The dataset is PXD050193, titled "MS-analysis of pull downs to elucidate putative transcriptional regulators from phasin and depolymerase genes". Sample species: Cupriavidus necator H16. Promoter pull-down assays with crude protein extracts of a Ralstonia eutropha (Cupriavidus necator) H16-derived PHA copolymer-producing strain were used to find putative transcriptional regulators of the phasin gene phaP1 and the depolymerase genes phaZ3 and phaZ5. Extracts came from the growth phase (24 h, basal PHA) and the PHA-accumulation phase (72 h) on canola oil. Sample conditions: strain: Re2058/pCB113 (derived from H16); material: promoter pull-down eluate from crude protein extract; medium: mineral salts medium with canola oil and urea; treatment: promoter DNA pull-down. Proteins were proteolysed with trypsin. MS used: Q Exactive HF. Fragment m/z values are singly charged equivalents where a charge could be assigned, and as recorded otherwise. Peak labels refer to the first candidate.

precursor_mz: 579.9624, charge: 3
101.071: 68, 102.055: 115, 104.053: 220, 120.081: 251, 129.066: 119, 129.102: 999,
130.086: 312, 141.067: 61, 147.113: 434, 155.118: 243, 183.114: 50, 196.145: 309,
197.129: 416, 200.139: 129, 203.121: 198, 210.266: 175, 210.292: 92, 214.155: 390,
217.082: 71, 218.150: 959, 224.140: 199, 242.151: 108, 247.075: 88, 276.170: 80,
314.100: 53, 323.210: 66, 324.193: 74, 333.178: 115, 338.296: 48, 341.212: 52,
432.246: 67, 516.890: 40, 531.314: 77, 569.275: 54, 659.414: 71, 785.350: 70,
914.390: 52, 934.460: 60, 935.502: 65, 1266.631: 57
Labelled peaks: 101.071 [a1] | 102.055 [E immonium] | 104.053 [M immonium] | 120.081 [F immonium] | 129.102 [y1-H2O] | 130.086 [y1-NH3] | 147.113 [y1] | 200.139 [y2-H2O] | 214.155 [a2] | 217.082 [int SE] | 218.150 [y2] | 224.140 [b2-H2O] | 242.151 [b2] | 247.075 [int MD] | 276.170 [int FK] | 323.210 [b3-H2O] | 324.193 [b3-NH3] | 333.178 [y3] | 341.212 [b3] | 432.246 [y4] | 531.314 [y5] | 569.275 [b5-H2O] | 659.414 [y6] | 785.350 [b7-H2O] | 914.390 [b8-H2O] | 1266.631 [y11]
Likeliest peptide: QLVMDSEEFKVVDAK
Conf.: high, 85%
Competing matches: QLVMDTEDFKVVDAK [very low, 10%]
The evidence is split between these peptides.
PTMs: none | Elemental formula: C76H124N18O26S | Calculated monoisotopic mass: 1736.8655 Da | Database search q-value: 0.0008 | Source protein: Polyhydroxyalkanoate synthesis repressor PhaR (phaR, Q0KBP6) | Order not fixed by the main ion series: Q1-L2, D5-F9